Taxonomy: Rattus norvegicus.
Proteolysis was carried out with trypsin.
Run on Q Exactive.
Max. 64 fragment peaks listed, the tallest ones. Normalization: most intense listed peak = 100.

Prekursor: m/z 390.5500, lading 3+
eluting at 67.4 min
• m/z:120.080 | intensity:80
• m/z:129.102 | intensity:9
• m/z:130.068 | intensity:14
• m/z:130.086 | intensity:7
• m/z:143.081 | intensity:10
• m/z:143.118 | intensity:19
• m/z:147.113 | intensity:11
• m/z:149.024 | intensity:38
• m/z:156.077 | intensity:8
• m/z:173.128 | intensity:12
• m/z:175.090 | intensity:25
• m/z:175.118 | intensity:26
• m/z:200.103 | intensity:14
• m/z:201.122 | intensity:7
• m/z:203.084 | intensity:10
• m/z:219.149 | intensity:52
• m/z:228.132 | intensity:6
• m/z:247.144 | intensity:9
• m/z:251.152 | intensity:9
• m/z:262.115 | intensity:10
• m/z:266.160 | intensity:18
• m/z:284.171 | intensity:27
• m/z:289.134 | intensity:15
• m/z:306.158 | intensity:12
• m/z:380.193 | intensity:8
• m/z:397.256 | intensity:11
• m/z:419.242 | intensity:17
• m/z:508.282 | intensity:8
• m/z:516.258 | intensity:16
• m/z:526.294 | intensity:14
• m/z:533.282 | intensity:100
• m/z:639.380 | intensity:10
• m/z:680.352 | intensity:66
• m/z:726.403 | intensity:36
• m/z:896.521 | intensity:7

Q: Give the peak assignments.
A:
mz,ion
147.113,y1
284.171,y2
397.256,y3
526.294,y4
639.380,y5
726.403,y6
896.521,y8
203.084,b2
129.102,y1-H2O
130.086,y1-NH3
266.160,y2-H2O
508.282,y4-H2O
175.090,a2
200.103,internal AAG
380.193,internal ELH

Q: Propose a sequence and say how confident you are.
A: MAAGISLELHK
Confidence in the match: 0.99

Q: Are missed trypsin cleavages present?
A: The peptide contains none.